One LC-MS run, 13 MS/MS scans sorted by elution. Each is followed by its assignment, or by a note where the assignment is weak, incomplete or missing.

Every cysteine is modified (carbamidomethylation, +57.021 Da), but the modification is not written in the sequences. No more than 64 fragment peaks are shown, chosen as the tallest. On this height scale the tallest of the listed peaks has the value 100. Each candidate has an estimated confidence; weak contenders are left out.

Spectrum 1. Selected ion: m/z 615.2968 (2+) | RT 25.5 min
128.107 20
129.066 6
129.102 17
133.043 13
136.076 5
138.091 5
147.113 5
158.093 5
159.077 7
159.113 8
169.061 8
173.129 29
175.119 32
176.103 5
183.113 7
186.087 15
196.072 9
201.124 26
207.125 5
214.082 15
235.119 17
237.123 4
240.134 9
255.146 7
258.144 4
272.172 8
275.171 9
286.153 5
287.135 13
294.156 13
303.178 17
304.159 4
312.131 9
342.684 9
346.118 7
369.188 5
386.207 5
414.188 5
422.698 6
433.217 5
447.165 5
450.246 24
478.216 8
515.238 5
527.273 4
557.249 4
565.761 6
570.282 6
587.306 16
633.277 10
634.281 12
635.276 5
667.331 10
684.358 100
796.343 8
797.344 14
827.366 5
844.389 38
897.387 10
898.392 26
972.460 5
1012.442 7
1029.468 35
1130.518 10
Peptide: VTGQCPHFQR (prob. 99%)
Backbone bonds with an ion: 9 of 9
Annotation: 684.358 = y5, 844.389 = y6, 1029.468 = y8, 175.119 = y1, 173.129 = a2, 201.124 = b2, 450.246 = y3, 235.119 = internal-PH, 303.178 = y2, 587.306 = y4, 186.087 = internal-GQ, 133.043 = imm(C(cam)), 287.135 = internal-TGQ, 667.331 = y5-NH3, 1130.518 = y9, 240.134 = b3-H2O, 342.684 = y5++, 478.216 = y7-NH3++, 183.113 = b2-H2O, 159.077 = internal-TG, 1012.442 = y8-NH3, 346.118 = internal-GQC, 565.761 = y9++, 422.698 = y6++, 570.282 = y4-NH3, 515.238 = y8++, 447.165 = internal-TGQC, 207.125 = internal-PH-CO, 386.207 = b4, 286.153 = y2-NH3, 158.093 = y1-NH3, 433.217 = y3-NH3, 827.366 = y6-NH3, 414.188 = y6-NH3++, 258.144 = b3, 557.249 = y9-NH3++

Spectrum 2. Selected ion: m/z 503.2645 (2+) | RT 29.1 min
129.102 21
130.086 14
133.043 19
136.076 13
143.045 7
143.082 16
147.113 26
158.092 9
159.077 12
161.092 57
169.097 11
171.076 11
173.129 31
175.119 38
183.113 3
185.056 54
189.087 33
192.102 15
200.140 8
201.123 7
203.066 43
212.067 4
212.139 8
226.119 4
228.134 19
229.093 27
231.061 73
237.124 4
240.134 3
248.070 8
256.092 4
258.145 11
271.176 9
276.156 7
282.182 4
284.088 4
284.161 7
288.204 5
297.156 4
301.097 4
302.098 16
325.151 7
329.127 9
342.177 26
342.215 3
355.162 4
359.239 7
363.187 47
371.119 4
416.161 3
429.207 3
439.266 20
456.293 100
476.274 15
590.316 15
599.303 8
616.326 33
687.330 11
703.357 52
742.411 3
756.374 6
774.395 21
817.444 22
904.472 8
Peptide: TSLNNISEK (prob. 99%)
Backbone bonds with an ion: 7 of 8
Annotation: 161.092 = a2, 363.187 = y3, 189.087 = b2, 342.177 = internal-LNN, 147.113 = y1, 817.444 = y7, 129.102 = y1-H2O, 476.274 = y4, 590.316 = y5, 130.086 = y1-NH3, 687.330 = y6-NH3, 258.145 = y2-H2O, 171.076 = b2-H2O, 904.472 = y8, 276.156 = y2, 284.161 = b3-H2O, 429.207 = internal-SLNN
Probably co-isolated: DDASCPALR/2 at m/z 502.73, with 175.119 = y1, 231.061 = b2, 288.204 = y2, 302.098 = b3, 359.239 = y3, 456.293 = y4, 616.326 = y5, 703.357 = y6, 774.395 = y7

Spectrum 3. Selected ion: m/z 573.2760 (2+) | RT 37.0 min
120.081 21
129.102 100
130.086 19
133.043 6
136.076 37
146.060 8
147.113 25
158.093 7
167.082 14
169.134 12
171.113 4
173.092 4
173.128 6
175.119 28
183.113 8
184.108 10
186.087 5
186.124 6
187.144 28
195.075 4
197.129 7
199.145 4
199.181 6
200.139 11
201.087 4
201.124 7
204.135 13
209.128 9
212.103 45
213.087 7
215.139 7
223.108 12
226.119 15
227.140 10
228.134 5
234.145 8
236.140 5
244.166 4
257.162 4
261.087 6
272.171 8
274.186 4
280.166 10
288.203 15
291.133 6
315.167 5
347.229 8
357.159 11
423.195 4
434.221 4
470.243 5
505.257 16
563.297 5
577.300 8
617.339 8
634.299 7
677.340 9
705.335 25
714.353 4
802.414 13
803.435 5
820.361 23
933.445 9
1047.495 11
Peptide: unassigned

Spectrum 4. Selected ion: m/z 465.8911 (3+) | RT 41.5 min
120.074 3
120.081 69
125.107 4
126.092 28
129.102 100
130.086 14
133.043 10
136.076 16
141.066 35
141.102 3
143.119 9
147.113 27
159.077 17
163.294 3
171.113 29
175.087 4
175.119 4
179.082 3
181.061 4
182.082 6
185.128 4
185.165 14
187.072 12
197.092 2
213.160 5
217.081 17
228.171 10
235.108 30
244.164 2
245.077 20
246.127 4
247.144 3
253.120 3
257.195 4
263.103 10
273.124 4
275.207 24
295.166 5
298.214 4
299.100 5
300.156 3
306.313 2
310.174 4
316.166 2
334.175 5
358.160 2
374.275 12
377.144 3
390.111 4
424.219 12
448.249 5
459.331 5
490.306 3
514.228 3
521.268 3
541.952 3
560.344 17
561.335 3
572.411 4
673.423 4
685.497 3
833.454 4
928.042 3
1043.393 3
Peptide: ADFDNCIADVKK (prob. 95%)
Backbone bonds with an ion: 7 of 11
Annotation: 129.102 = y1-H2O, 120.081 = imm(F), 147.113 = y1, 275.207 = y2, 159.077 = a2, 560.344 = y5, 130.086 = y1-NH3, 187.072 = b2, 374.275 = y3, 133.043 = imm(C(cam)), 673.423 = y6, 390.111 = internal-DNC, 833.454 = y7, 257.195 = y2-H2O, 377.144 = internal-FDN, 300.156 = internal-IAD

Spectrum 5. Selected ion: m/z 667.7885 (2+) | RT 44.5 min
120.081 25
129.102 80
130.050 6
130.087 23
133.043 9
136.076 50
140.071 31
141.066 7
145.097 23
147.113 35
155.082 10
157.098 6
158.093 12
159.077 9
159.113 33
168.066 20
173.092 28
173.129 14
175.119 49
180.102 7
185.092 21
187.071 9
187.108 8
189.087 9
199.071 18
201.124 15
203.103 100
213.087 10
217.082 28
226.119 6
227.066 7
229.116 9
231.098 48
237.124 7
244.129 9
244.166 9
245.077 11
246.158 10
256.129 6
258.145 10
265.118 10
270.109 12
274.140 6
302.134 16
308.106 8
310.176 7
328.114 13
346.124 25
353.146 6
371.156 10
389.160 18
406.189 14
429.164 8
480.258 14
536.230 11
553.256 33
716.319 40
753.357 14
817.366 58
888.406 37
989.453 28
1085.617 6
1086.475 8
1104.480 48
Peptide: no reliable match

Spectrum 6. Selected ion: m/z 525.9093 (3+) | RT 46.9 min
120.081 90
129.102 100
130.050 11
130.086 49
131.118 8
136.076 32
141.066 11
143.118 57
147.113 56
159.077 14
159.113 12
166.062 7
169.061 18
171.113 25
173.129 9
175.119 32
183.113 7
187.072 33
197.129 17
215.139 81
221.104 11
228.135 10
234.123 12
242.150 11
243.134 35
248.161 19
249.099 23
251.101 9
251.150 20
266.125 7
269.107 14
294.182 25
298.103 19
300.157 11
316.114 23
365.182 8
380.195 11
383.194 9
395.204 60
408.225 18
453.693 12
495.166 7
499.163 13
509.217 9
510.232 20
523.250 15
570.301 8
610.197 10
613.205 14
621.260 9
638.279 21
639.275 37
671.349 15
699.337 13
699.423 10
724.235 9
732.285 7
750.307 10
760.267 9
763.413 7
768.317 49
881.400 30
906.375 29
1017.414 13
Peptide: IEGEIQHMDDNFK (prob. 99%)
Backbone bonds with an ion: 8 of 12
Annotation: 129.102 = y1-H2O, 120.081 = imm(F), 215.139 = a2, 147.113 = y1, 130.086 = y1-NH3, 243.134 = b2, 906.375 = y7, 294.182 = y2, 316.114 = internal-EGE, 638.279 = y5, 298.103 = internal-EGE-H2O, 408.225 = y3, 523.250 = y4, 499.163 = internal-HMDD, 1017.414 = y8-NH3, 453.693 = y7++, 300.157 = b3

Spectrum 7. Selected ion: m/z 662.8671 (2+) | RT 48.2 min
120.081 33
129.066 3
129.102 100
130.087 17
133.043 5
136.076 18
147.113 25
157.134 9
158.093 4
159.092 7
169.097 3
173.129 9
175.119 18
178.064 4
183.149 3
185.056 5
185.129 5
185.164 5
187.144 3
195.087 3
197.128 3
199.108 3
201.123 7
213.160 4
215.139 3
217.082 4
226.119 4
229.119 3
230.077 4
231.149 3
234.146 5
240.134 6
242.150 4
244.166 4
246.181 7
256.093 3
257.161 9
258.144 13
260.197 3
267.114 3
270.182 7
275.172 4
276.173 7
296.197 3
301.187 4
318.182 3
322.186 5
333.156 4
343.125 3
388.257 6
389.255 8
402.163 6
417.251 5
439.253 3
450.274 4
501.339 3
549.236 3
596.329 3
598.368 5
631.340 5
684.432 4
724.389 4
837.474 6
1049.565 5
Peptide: FKSENAFLIQK (prob. 95%)
Backbone bonds with an ion: 6 of 10
Annotation: 129.102 = y1-H2O, 120.081 = imm(F), 147.113 = y1, 130.087 = y1-NH3, 258.144 = y2-NH3, 257.161 = y2-H2O, 276.173 = b2, 402.163 = internal-SENA, 388.257 = y3, 417.251 = y7++, 1049.565 = y9, 275.172 = y2, 333.156 = internal-NAF, 501.339 = y4

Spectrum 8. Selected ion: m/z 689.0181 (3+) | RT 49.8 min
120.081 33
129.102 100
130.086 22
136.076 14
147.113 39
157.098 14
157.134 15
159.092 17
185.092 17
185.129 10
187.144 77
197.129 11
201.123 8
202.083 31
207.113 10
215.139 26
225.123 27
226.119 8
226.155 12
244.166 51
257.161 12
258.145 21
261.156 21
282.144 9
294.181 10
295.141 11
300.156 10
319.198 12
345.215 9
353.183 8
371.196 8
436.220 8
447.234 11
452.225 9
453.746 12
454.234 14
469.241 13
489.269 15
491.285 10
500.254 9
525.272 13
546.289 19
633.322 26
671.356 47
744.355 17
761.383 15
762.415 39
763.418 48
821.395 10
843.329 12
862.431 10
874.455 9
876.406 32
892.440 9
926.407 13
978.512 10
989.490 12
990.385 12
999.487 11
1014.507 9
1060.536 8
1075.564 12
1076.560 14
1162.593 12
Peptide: MKNDKGFIAALDQSGGSTPK (prob. 99%)
Backbone bonds with an ion: 11 of 19
Annotation: 129.102 = y1-H2O, 244.166 = y2, 147.113 = y1, 120.081 = imm(F), 876.406 = y9, 202.083 = internal-SGG, 633.322 = y7, 130.086 = y1-NH3, 546.289 = y6, 744.355 = y8-NH3, 489.269 = y5, 761.383 = y8, 1076.560 = b10, 989.490 = y10, 226.155 = y2-H2O, 821.395 = b7, 300.156 = b5-H2O++, 345.215 = y3, 1060.536 = y11, 371.196 = internal-AALD

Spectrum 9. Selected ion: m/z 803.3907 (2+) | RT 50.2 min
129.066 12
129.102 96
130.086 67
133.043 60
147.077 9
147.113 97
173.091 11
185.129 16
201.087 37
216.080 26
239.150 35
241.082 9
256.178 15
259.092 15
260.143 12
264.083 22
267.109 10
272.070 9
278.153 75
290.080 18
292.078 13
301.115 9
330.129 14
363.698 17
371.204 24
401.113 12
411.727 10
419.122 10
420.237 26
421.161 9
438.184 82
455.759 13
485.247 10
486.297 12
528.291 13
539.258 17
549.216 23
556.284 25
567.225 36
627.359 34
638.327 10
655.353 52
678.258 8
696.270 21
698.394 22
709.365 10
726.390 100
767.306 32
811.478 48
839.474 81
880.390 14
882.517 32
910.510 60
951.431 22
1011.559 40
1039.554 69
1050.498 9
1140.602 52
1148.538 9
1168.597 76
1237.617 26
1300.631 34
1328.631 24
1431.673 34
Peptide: VRDNAVALAEECMK (prob. 99%)
Backbone bonds with an ion: 12 of 13
Annotation: 726.390 = b7, 147.113 = y1, 129.102 = y1-H2O, 438.184 = y3, 839.474 = b8, 1168.597 = b11, 278.153 = y2, 1039.554 = b10, 130.086 = y1-NH3, 133.043 = imm(C(cam)), 910.510 = b9, 1140.602 = a11, 655.353 = b6, 811.478 = a8, 1011.559 = a10, 201.087 = internal-AE, 567.225 = y4, 239.150 = b2-NH3, 627.359 = a6, 1300.631 = a12, 882.517 = a9, 767.306 = y6, 420.237 = b8++, 556.284 = b5, 371.204 = b3, 1328.631 = b12, 549.216 = y4-H2O, 264.083 = internal-CM-CO, 951.431 = y8, 698.394 = a7, 696.270 = y5, 290.080 = internal-EC, 539.258 = b5-NH3, 363.698 = b7++, 185.129 = internal-AL, 256.178 = b2, 259.092 = internal-EE, 330.129 = internal-AEE, 880.390 = y7, 455.759 = b9++, 528.291 = a5, 292.078 = internal-CM, 401.113 = internal-EEC-H2O, 260.143 = y2-H2O, 173.091 = internal-AE-CO, 419.122 = internal-EEC, 485.247 = b4, 709.365 = b7-NH3, 638.327 = b6-NH3, 411.727 = b8-NH3++, 1050.498 = y9, 301.115 = internal-DNA, 272.070 = internal-EC-H2O, 421.161 = y3-NH3, 241.082 = internal-EE-H2O, 678.258 = y5-H2O

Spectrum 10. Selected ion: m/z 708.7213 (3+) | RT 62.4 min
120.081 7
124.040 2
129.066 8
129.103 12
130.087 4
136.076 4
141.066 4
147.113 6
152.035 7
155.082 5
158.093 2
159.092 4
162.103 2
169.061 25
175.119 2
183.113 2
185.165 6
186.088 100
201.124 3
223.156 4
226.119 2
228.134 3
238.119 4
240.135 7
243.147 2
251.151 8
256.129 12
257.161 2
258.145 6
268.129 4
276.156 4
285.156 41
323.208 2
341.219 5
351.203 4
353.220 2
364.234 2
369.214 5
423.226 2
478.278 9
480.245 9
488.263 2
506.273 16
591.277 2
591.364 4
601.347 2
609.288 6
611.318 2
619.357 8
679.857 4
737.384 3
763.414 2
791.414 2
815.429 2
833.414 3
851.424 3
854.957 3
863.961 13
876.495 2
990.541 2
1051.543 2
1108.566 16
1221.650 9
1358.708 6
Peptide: GQVIPGTLHLGSLNKEGFEK (prob. 99%)
Backbone bonds with an ion: 15 of 19
Annotation: 186.088 = b2, 285.156 = b3, 169.061 = b2-NH3, 506.273 = internal-PGTLH, 1108.566 = y10, 863.961 = y16++, 129.103 = y1-H2O, 256.129 = internal-PGT, 1221.650 = y11, 480.245 = y4, 251.151 = internal-LH, 619.357 = internal-PGTLHL, 120.081 = imm(F), 147.113 = y1, 258.145 = y2-H2O, 1358.708 = y12, 609.288 = y5, 155.082 = internal-PG, 369.214 = internal-IPGT, 341.219 = internal-QVI, 238.119 = internal-PGT-H2O, 223.156 = internal-LH-CO, 130.087 = y1-NH3, 268.129 = b3-NH3, 276.156 = y2, 679.857 = y12++, 851.424 = y7, 737.384 = y6, 854.957 = y16-H2O++, 201.124 = internal-SL, 228.134 = internal-QV, 833.414 = y7-H2O, 423.226 = y3, 815.429 = y15++, 183.113 = internal-SL-H2O, 364.234 = internal-LHL, 1051.543 = y9, 158.093 = a2, 591.277 = y5-H2O, 243.147 = internal-NK, 257.161 = a3

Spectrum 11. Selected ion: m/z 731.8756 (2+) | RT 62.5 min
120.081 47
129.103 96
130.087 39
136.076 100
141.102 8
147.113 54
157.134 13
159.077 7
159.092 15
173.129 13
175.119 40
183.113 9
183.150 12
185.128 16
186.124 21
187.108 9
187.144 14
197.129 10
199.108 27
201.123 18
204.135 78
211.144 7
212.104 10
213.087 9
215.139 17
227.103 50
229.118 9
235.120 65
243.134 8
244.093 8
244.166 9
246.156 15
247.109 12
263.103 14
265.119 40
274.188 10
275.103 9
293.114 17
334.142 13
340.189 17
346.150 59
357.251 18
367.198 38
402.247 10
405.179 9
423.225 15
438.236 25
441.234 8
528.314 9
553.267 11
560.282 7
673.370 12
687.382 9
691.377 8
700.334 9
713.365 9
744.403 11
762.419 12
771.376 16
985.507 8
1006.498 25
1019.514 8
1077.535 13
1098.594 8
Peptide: HPEITIAFDAYGK with an M+1 precursor (prob. 90%)
Backbone bonds with an ion: 10 of 12
Annotation: 136.076 = imm(Y), 129.103 = y1-H2O, 204.135 = y2, 235.120 = b2, 346.150 = b3-H2O, 147.113 = y1, 227.103 = internal-PE, 120.081 = imm(F), 130.087 = y1-NH3, 367.198 = y3, 199.108 = internal-PE-CO, 438.236 = y4, 1006.498 = b9-H2O, 186.124 = y2-H2O, 340.189 = internal-PEI, 215.139 = internal-IT, 771.376 = y7, 185.128 = internal-IA, 187.144 = internal-IT-CO, 263.103 = internal-FD, 1077.535 = b10-H2O, 157.134 = internal-IA-CO, 334.142 = internal-AFD, 673.370 = b6-H2O, 762.419 = b7, 553.267 = y5, 744.403 = b7-H2O, 197.129 = internal-IT-H2O, 700.334 = y6, 187.108 = y2-NH3, 405.179 = internal-AFDA, 985.507 = y9, 243.134 = internal-EI, 691.377 = b6, 1098.594 = y10, 441.234 = internal-PEIT, 560.282 = b5-H2O

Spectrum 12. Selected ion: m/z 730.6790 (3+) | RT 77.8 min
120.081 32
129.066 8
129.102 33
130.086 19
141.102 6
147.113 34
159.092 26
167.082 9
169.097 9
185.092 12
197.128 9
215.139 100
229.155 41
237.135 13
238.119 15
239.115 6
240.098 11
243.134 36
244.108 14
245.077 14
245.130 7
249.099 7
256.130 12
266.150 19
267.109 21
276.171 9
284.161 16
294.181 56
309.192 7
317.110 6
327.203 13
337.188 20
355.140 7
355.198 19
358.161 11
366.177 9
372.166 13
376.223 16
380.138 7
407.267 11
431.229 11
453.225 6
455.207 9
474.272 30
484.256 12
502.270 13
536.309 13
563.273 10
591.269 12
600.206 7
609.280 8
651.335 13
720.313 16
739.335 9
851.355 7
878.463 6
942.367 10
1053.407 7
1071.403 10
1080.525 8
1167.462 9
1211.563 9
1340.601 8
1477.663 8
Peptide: LEQGWVHEMSDNLDEIFK (prob. 99%)
Backbone bonds with an ion: 11 of 17
Annotation: 215.139 = a2, 294.181 = y2, 243.134 = b2, 147.113 = y1, 129.102 = y1-H2O, 120.081 = imm(F), 159.092 = imm(W), 267.109 = internal-HE, 130.086 = y1-NH3, 245.077 = internal-DE, 244.108 = internal-GW, 372.166 = internal-QGW, 651.335 = y5, 536.309 = y4, 237.135 = internal-VH, 358.161 = internal-LDE, 407.267 = y3, 1211.563 = y10, 276.171 = y2-H2O, 739.335 = y12++, 366.177 = internal-VHE, 1340.601 = y11, 1080.525 = y9, 1477.663 = y12, 249.099 = internal-HE-H2O, 239.115 = internal-HE-CO, 878.463 = y7, 317.110 = internal-SDN

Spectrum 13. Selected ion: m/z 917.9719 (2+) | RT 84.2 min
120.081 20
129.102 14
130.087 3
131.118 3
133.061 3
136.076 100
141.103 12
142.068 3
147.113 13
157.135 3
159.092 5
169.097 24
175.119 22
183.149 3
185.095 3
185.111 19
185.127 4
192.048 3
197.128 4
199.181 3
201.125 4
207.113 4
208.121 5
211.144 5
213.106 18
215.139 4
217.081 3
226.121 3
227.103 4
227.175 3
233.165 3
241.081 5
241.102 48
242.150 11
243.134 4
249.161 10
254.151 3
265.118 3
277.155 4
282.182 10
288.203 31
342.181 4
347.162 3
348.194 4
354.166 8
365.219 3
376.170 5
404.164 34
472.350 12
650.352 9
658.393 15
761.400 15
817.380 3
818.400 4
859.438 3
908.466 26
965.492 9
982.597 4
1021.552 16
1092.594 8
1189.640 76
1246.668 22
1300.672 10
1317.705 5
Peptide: no peptide assigned

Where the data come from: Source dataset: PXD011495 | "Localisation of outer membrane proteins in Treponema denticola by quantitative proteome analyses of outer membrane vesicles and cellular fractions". Species of origin: Treponema denticola ATCC 35405. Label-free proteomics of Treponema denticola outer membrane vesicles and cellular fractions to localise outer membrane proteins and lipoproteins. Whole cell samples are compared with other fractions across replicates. The sample was digested using trypsin. The spectra come from Q Exactive, and fragmentation was by HCD.